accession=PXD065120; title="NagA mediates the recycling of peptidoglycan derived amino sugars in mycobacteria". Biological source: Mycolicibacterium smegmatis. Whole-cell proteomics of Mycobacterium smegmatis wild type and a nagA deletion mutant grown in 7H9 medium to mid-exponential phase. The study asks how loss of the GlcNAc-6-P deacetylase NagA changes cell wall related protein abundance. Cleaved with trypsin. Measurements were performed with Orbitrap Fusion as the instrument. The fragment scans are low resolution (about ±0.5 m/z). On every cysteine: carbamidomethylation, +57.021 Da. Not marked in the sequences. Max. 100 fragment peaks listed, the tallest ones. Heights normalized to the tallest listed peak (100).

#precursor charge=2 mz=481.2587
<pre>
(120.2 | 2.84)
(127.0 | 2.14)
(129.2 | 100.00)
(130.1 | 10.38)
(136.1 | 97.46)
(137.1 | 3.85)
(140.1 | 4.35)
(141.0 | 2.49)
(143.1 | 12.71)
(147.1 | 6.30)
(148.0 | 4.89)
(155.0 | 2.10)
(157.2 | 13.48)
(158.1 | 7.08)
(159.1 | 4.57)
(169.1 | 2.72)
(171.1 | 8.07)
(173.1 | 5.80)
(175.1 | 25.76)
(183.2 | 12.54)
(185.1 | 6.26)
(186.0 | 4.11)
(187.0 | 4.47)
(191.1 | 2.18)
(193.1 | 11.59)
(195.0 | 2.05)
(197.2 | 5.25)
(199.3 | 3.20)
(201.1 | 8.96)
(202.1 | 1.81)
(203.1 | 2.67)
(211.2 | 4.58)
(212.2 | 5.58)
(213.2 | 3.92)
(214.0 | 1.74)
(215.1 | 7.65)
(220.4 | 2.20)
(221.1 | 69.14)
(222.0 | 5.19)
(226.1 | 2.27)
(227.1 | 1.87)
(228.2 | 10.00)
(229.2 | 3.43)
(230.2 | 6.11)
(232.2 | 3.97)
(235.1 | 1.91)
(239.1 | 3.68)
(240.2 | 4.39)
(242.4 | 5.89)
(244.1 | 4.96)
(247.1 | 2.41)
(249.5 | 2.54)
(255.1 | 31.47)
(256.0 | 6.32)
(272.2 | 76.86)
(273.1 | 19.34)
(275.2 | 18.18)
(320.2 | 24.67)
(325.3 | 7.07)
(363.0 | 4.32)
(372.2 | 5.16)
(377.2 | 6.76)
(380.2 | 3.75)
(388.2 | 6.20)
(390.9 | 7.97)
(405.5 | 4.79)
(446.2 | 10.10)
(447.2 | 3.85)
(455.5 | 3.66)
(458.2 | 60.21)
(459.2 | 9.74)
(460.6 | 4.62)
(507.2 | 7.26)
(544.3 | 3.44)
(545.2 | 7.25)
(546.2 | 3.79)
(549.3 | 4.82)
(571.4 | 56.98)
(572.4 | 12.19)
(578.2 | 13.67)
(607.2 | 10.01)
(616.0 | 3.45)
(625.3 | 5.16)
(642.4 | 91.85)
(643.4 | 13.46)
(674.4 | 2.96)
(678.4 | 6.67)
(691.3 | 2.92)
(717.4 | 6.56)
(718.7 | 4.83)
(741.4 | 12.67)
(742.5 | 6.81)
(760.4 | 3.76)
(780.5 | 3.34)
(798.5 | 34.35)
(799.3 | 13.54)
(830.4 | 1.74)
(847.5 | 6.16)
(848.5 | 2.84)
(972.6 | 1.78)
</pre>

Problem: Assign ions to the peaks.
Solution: 157.2 = y1-H2O; 175.1 = y1; 193.1 = a2; 203.1 = b2-H2O; 221.1 = b2; 255.1 = y2-NH3; 272.2 = y2; 320.2 = b3; 458.2 = y4; 459.2 = y4 13C; 571.4 = y5; 572.4 = y5 13C; 642.4 = y6; 643.4 = y6 13C; 741.4 = y7; 742.5 = y7 13C; 780.5 = y8-H2O; 798.5 = y8; 799.3 = y8 13C

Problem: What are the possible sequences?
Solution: YGVALGEPR
ID confidence: 0.99
Also possible: none in contention

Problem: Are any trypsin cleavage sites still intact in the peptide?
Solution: No.

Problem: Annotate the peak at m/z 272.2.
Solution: m/z: 272.2 | Ion: y2 | Description: the last 2 residues (PR), charge 1+

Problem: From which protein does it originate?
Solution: Probable nitronate monooxygenase (MSMEG_4971, A0R234), residues 97 to 105; number of other genes with the same peptide: 1.

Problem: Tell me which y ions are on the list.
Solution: y1, y2, y4, y5, y6, y7 and y8.